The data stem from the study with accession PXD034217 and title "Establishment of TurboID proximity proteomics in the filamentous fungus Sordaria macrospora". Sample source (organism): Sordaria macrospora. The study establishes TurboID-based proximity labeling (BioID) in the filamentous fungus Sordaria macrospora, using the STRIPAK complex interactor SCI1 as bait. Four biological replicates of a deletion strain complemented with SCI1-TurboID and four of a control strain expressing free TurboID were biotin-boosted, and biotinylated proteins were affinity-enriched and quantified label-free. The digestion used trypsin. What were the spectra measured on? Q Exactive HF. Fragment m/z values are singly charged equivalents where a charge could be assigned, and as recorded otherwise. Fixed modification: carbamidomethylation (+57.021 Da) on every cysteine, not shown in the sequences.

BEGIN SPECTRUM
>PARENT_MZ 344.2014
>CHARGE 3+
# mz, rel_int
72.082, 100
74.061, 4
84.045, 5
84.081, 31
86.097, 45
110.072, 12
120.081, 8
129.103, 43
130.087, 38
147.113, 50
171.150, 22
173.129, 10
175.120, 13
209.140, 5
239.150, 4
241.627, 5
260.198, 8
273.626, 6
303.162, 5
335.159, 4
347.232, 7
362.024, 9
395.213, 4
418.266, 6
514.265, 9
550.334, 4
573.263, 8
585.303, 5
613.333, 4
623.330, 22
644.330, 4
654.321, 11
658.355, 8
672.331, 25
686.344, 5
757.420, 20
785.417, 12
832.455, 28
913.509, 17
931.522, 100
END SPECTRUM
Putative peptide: VVREEASLK (99%)
Chemical formula: C44H79N13O15; Monoisotopic mass: 1029.5819 Da; Explained intensity: 71%; Backbone bonds with an ion: 6 of 8; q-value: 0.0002; Organism: Sordaria macrospora; Order not fixed by the main ion series: R3-E5
Interpreted peaks: 147.113 is y1; 74.061 is y1^2; 260.198 is y2; 347.232 is y3; 418.266 is y4; 832.455 is y7; 931.522 is y8; 613.333 is b5; 129.103 is y1-H2O; 130.087 is y1-NH3; 913.509 is y8-H2O; 171.150 is a2; 514.265 is int. VREE; 72.082 is imm(V); 84.045 is imm(E-H2O); 84.081 is imm(K-NH3); 86.097 is imm(L/I)